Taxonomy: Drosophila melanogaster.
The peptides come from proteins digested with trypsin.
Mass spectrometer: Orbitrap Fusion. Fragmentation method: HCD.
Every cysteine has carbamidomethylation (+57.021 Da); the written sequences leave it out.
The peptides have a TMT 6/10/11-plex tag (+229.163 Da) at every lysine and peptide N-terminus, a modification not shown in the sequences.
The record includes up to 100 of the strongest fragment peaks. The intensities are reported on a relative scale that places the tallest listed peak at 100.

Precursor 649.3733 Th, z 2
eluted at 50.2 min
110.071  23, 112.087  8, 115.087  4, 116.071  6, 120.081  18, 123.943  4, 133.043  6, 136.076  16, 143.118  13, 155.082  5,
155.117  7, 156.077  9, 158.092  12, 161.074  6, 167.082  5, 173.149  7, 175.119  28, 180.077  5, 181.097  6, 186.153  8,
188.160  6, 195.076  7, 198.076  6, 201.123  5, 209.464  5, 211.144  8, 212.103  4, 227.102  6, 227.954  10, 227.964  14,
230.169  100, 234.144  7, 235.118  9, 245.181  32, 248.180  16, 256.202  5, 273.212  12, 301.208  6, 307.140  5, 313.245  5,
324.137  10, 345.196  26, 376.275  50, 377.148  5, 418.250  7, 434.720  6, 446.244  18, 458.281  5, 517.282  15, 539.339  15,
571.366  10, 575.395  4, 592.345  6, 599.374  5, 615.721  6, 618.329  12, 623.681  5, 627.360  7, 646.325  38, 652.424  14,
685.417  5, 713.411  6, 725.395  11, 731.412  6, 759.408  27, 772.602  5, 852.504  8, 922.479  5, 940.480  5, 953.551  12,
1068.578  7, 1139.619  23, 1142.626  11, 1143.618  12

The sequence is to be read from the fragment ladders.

Precursor m/z = 649.3733, charge = 2+, neutral mass = 1296.732 Da.

y series, C-terminal end first, starting from the mass of water plus a proton (19.018):
y1 376.275: +357.257 = K(+229.16)
y2 539.339: +163.064 = Y
y3 652.424: +113.085 = L/I
y5 852.504: +200.080 = tentatively A + E, order unknown
y6 953.551: +101.047 = T
MH+ minus the last y ion: 344.19 = D with the terminal +229.16

b series | from N-terminus | start H+ (1.007):
b1 345.196: +344.189 = D with the terminal +229.16
b2 446.244: +101.048 = T
b3 517.282: +71.038 = A
b4 646.325: +129.043 = E
b5 759.408: +113.083 = L/I
b6 922.479: +163.071 = Y
What remains between the final b ion and the whole peptide (MH+, less water)? 357.25 = K(+229.16)

The peptide assignment is DTAELYK, for which the calculated mass is 1296.733 Da. Note that the steps do not separate L from I.

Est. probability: 0.98
Fragment assignments:
  230.169 tag ion
  376.275 y1
  646.325 b4
  759.408 b5
  345.196 b1
  446.244 b2
  136.076 imm(Y)
  539.339 y2
  517.282 b3
  652.424 y3
  953.551 y6
  618.329 a4
  852.504 y5
  418.250 a2
  731.412 a5
  922.479 b6